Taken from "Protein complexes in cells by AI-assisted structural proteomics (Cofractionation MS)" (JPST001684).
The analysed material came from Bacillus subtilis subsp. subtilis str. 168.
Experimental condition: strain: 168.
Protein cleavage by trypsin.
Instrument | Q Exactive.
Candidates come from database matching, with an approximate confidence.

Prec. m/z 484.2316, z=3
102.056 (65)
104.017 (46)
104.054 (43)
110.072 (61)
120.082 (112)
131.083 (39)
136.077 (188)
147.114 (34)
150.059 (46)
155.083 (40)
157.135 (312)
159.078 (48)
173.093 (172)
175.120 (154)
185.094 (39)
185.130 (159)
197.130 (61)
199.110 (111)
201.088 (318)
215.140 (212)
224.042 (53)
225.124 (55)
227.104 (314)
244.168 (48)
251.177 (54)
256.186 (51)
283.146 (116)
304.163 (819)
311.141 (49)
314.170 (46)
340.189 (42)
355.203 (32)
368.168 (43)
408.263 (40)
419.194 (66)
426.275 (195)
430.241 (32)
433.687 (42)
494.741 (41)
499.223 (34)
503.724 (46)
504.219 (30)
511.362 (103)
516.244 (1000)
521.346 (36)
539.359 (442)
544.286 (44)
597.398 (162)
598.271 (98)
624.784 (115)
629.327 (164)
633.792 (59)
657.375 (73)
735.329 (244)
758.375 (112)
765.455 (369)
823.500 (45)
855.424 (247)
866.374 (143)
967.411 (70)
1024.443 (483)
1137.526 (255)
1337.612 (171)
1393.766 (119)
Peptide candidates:
1. IAELGTMHRYEM - 99%
PTMs: none
Monoisotopic mass: 1449.6745 Da
Share of listed intensity explained: 30%
Backbone bonds with an ion: 9 of 11
Protein match: Threonine--tRNA ligase 1 (thrS, P18255)
Position in protein: 359-370
Protein's organism: Bacillus subtilis
Observed mass: 1449.673 Da
Cleavage: one end was not made by the enzyme
Explained peaks:
y1	150.059
y4	598.271
y5	735.329
y5++	368.168
y6	866.374
y6++	433.687
y7	967.411
y8	1024.443
y9	1137.526
y10++	633.792
y11	1337.612
b2	185.130
b3	314.170
y8-H2O++	503.724
y8-NH3++	504.219
y10-H2O++	624.784
a2	157.135
immonium E	102.056
immonium M	104.054
immonium H	110.072
immonium Y	136.077